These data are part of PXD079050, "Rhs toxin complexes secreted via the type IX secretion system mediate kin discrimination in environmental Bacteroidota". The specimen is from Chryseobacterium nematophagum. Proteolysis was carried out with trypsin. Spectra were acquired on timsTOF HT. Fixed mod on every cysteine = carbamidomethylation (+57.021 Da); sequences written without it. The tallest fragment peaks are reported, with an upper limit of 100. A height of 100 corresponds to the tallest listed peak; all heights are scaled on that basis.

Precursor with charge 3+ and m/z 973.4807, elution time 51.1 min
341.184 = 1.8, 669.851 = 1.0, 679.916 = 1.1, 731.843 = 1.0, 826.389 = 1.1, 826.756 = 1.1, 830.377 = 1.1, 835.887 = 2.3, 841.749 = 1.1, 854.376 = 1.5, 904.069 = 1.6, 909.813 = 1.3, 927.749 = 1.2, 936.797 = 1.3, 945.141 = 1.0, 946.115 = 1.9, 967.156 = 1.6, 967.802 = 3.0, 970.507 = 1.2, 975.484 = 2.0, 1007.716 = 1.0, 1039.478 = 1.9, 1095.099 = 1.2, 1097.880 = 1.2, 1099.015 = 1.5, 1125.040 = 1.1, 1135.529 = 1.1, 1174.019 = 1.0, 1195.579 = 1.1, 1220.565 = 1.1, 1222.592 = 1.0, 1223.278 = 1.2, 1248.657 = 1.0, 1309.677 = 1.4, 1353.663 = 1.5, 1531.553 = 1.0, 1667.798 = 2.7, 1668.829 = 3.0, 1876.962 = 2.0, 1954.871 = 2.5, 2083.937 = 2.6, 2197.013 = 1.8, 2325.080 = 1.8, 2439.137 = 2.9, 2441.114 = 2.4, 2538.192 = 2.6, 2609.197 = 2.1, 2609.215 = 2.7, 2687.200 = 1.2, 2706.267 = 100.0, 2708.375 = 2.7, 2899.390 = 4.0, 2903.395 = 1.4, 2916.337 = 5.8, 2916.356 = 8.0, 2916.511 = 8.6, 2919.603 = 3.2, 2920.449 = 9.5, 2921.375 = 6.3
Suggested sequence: IVPAVNQIEFHPGYWQPELTEYCK (90%)
Calculated monoisotopic mass: 2917.4109 Da
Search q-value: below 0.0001
From protein: Aldo/keto reductase (D1632_09640, A0A3M7LCY4)
Position in protein: 159-182
Precursor neutral mass: 2917.420 Da
Order not fixed by the main ion series: I1-V2, F10-H11, P12-Q16, P17-K24
Peak labels:
- 835.887: y(13)++
- 967.802: precursor-NH3+++
- 1039.478: y(8)
- 1099.015: y(17)++
- 1248.657: b(11)
- 1353.663: y(22)++
- 1954.871: y(15)
- 2083.937: y(16)
- 2197.013: y(17)
- 2325.080: y(18)
- 2439.137: y(19)
- 2538.192: y(20)
- 2609.215: y(21)
- 2706.267: y(22)